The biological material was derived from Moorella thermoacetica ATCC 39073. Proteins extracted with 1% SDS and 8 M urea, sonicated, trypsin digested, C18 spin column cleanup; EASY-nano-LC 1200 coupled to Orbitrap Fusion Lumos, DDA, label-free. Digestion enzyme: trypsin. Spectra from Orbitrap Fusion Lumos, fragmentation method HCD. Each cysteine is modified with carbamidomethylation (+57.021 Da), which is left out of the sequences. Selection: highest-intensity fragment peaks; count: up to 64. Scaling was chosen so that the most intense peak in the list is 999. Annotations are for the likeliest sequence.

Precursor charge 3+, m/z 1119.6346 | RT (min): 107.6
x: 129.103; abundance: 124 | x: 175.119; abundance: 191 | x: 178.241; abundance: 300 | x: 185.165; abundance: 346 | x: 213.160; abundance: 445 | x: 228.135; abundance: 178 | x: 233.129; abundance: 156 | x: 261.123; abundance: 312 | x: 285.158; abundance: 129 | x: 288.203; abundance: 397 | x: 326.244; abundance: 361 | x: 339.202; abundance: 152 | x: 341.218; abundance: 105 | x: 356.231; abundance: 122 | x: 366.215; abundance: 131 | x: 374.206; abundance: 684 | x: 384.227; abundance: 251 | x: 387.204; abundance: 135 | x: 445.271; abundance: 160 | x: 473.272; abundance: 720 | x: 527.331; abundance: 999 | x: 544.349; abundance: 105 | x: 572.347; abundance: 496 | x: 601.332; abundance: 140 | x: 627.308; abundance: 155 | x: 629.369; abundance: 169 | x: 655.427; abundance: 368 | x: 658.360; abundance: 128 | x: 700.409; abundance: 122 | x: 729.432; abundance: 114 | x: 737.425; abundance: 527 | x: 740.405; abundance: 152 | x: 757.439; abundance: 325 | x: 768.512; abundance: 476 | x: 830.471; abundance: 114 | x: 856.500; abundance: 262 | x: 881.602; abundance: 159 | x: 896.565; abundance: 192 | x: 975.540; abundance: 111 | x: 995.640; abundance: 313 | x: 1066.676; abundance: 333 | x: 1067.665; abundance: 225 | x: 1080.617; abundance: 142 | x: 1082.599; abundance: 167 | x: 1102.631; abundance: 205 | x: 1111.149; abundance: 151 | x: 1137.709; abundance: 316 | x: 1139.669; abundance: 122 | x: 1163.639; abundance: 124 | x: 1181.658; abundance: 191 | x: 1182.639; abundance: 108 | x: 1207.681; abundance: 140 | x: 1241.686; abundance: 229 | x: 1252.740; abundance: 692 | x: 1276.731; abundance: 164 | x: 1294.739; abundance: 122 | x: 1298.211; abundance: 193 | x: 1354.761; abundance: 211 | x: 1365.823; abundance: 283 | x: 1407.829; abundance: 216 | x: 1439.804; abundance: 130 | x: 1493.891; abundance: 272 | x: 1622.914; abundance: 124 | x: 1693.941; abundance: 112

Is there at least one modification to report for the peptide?
Modifications to report: none.

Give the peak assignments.
y1+: 175.119
a2+: 185.165
b2+: 213.160
int NI: 228.135
b3+: 326.244
int NIL: 341.218
y5+: 527.331
y6+: 655.427
y7+: 768.512
b7+: 830.471
y8+: 881.602
y21++: 975.540
y9+: 995.640
y10+: 1066.676
b9+: 1080.617
y11+: 1137.709
b10-H2O+: 1163.639
b10+: 1181.658
y25++: 1207.681
y12+: 1252.740
b11-H2O+: 1276.731
b11+: 1294.739
y13+: 1365.823
b12+: 1407.829
y15+: 1493.891
y16+: 1622.914

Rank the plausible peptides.
1. VILFIDELHTLIGAGAAEGAIDAANILKPALAR | 99%

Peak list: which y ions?
y1, y5, y6, y7, y8, y9, y10, y11, y12, y13, y15, y16, y21 and y25.

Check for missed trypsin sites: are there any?
Missed cleavages: none.

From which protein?
ATPases with chaperone activity, ATP-binding subunit (Moth_0162, Q2RM39), residues 305 to 337; number of other genes with the same peptide: 1.

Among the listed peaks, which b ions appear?
b2, b3, b7, b9, b10, b11 and b12.